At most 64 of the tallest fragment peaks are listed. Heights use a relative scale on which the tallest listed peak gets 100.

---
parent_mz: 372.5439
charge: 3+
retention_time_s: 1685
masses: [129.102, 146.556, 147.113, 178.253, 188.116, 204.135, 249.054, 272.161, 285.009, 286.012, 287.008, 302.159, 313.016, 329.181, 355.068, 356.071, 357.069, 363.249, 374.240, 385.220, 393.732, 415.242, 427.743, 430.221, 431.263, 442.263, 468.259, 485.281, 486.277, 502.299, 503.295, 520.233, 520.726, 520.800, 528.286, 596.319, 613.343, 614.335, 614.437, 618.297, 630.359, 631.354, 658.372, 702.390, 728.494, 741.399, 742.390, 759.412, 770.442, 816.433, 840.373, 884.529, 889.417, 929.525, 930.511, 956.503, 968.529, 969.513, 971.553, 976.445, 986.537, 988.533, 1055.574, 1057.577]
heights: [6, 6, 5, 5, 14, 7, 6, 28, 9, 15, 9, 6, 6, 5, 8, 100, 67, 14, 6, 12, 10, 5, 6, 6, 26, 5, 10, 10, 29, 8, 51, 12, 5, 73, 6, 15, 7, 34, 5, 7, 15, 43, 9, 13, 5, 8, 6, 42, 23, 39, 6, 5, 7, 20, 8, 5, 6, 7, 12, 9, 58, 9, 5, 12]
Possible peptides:
* ESIRQAGGIGK, probability 0.99
Chemical formula: C46H82N16O16
Precursor mass error: +0.4 ppm
Share of listed intensity explained: 47%
Cleavages seen: 9 of 10
Neutral mass: 1114.610 Da
Peaks accounted for: 129.102 is y1-H2O; 147.113 is y1; 188.116 is z2; 204.135 is y2; 374.240 is y4; 385.220 is y8-NH3 2+; 393.732 is y8 2+; 415.242 is z5; 431.263 is y5; 442.263 is z9 2+; 468.259 is b4-H2O; 485.281 is internal SIRQ; 486.277 is z6; 502.299 is y6; 503.295 is c4; 596.319 is b5-H2O; 630.359 is y7; 631.354 is c5; 702.390 is c6; 742.390 is b7; 759.412 is c7; 770.442 is z8; 816.433 is c8; 884.529 is z9+H; 929.525 is c9; 969.513 is b10; 986.537 is c10

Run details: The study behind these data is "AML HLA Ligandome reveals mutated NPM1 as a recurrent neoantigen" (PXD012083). The sample comes from Homo sapiens. Sample details: clinical group: acute myeloid leukemia; extract: HLA-bound peptides (immunoprecipitation). Keep in mind that nobody digested this sample with a protease before measuring it. Which fragmentation method? EThcD.